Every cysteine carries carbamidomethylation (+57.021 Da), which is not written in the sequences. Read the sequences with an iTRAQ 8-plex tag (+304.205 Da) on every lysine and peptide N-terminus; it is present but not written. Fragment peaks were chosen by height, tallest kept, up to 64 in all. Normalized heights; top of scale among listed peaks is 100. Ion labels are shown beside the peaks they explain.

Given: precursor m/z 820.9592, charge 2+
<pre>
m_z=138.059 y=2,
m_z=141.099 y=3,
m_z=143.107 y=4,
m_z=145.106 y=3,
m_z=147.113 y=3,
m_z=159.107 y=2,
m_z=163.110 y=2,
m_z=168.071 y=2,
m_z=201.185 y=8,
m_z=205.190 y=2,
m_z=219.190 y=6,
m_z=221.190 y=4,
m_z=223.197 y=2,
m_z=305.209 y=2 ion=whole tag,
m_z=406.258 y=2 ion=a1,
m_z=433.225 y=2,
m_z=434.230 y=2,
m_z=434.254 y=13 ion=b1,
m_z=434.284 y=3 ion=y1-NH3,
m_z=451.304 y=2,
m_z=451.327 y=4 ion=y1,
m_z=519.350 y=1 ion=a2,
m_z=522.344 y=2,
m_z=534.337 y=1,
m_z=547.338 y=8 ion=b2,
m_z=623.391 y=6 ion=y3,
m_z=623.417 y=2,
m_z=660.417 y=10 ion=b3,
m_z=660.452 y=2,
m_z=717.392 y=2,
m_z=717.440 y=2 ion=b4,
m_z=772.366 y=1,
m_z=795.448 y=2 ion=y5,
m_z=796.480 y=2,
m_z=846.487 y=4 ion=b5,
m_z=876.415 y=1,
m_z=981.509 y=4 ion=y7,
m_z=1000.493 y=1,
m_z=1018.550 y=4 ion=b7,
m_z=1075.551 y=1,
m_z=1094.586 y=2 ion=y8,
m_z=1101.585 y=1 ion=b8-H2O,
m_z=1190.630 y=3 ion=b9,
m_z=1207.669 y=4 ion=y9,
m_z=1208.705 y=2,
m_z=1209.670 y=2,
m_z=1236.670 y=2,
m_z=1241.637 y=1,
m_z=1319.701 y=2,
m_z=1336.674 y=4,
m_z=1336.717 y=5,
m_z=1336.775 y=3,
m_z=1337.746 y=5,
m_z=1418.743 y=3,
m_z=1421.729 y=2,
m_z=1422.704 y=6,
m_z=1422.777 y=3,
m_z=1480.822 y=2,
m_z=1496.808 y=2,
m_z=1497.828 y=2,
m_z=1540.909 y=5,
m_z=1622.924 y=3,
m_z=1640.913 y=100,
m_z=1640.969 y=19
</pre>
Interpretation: EILGEGDTAK [high]
PTMs: only the fixed ones; Molecular formula: C57[13C]14H121N17[15N]2O24; Monoisotopic mass: 1639.9242 Da; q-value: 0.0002; Precursor neutral mass: 1639.904 Da; Residues the ladder does not order: G6-D7, T8-A9

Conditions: Sample from Arachis hypogaea. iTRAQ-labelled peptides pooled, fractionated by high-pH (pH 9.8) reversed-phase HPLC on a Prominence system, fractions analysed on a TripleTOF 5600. Digestion protease: trypsin. The mass spectrometer was TripleTOF 5600.